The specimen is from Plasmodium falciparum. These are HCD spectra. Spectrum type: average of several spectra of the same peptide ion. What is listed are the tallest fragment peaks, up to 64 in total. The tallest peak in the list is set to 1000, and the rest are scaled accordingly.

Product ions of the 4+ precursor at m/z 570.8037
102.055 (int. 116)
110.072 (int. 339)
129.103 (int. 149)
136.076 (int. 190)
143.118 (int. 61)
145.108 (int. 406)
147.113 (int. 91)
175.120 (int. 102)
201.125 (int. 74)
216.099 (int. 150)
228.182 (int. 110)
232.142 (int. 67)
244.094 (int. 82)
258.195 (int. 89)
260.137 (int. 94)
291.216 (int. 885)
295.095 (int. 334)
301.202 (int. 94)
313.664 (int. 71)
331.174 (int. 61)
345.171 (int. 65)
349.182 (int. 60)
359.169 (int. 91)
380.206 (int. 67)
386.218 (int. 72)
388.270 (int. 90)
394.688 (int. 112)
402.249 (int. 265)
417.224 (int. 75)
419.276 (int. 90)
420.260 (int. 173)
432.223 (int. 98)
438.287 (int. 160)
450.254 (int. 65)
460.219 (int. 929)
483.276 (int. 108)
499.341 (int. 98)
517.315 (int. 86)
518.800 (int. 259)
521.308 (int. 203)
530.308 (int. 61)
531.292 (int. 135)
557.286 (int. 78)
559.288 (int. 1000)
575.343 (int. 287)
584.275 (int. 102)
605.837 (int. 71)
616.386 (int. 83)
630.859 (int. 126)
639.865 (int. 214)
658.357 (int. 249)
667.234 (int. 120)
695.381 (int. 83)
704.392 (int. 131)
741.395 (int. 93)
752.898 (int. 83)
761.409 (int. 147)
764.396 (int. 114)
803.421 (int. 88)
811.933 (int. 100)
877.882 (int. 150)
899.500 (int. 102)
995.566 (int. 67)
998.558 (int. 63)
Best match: (+144.10)-DAEVVTNEEIK(+144.10)NETEK(+144.10) (almost certain)
PTMs: an iTRAQ 4-plex tag on the N-terminus, an iTRAQ 4-plex tag on K11 and an iTRAQ 4-plex tag on K16
Elemental formula: C88[13C]9H162N23[15N]3O36
Calculated mass: 2279.1858 Da
Backbone bonds with an ion: 14 of 15
Order not shown by the fragments: N12-E13
Ion assignments:
y1 291.216
y2 420.260
y3 521.308
y5 764.396
y6++ 518.800
y7++ 575.343
y8++ 639.865
y9++ 704.392
y10++ 761.409
y11++ 811.933
b1 260.137
b2 331.174
b3 460.219
b4 559.288
b5 658.357
y2-H2O 402.249
y8-H2O++ 630.859
y9-H2O++ 695.381
y10-NH3++ 752.898
y11-NH3++ 803.421
b6-H2O 741.395
a1 232.142
a3 432.223
a4 531.292
int. VT 201.125
int. TN 216.099
int. NE 244.094
immonium E 102.055
whole tag 145.108